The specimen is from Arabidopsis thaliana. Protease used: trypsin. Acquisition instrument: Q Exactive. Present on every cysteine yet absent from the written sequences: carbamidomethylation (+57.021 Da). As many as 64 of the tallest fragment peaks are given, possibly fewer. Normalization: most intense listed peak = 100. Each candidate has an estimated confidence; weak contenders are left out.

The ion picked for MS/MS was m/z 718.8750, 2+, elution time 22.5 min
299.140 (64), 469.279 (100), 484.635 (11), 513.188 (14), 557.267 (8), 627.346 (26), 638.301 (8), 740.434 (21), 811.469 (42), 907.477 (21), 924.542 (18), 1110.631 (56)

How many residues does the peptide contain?
Length: 13 residues.

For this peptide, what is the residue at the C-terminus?
Lysine (K).

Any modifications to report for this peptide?
Negative.

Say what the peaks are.
| m/z | ion |
|---|---|
| 469.28 | y4 |
| 627.35 | y6 +GT |
| 740.43 | y7 +I |
| 811.47 | y8 +A |
| 924.54 | y9 +I |
| 1110.63 | y11 +GE |
| 299.14 | a2 |

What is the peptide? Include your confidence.
YYGEIAIGTPPQK (prob. 99%)

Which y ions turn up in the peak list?
y4, y6, y7, y8, y9 and y11.

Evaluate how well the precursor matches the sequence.
Calculated m/z 718.8746 implies an error of +0.5 ppm.